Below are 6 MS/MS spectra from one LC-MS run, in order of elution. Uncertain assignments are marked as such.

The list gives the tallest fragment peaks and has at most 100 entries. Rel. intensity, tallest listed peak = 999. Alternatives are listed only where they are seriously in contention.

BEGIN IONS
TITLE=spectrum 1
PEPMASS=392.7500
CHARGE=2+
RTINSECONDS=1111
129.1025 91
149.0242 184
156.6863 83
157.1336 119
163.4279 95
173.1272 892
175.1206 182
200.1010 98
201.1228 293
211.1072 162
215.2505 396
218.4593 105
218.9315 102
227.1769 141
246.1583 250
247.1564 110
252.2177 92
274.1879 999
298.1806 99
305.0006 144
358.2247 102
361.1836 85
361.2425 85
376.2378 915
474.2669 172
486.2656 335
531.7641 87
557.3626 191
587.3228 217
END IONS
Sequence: VQPVTLK
Estimated probability: 0.45
Alternative assignments: none of these (confidence 0.55)
Annotated peaks: y3 (361.24), y5 (557.36), y1-H2O (129.10), b2-NH3 (211.11)

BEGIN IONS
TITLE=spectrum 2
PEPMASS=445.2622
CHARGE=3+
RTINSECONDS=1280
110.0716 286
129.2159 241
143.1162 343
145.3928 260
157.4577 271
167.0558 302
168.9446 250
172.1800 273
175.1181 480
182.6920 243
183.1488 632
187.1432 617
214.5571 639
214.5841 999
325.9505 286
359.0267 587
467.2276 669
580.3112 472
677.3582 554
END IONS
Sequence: no reliable match

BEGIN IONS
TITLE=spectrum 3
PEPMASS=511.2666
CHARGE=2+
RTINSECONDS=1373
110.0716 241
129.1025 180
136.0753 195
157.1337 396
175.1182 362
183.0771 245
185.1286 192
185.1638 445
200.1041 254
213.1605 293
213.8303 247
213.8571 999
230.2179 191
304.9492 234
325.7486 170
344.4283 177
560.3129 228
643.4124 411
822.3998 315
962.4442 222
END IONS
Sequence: unidentified

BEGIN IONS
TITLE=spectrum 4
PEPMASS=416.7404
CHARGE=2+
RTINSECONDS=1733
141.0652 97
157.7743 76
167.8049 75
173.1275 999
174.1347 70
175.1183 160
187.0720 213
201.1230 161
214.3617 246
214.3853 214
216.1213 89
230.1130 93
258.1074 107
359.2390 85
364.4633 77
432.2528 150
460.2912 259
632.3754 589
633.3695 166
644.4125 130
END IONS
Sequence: unknown

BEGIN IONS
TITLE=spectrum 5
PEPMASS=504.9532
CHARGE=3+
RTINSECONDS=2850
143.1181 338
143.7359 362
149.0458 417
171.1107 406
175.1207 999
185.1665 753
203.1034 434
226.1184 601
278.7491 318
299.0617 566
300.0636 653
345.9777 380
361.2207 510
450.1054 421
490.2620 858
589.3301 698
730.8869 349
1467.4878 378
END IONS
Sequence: no peptide assigned

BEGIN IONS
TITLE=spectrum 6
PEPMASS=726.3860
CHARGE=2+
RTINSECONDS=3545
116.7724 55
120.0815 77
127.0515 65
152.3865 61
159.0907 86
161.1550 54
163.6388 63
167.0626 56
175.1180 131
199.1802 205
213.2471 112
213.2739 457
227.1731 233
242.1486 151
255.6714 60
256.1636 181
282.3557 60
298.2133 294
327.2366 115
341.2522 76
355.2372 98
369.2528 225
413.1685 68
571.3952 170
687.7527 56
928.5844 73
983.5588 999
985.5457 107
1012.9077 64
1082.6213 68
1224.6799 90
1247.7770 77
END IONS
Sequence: unidentified
A peptide near this m/z would explain some peaks: LLAAVPEADALLVR, charge 2, m/z 725.93; its peaks: y1 (175.12), b2 (227.17), b3 (298.21), b4 (369.25), y5 (571.40), y9 (983.56), y10 (1082.62)

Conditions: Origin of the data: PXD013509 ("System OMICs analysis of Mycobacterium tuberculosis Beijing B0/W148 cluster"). Source species: Mycobacterium tuberculosis. Experimental condition: material: cells; medium: Middlebrook 7H9 with OADC; extract: whole-cell lysate, in-gel trypsin digest. Peptides were generated by digestion with trypsin. Which instrument? Q Exactive.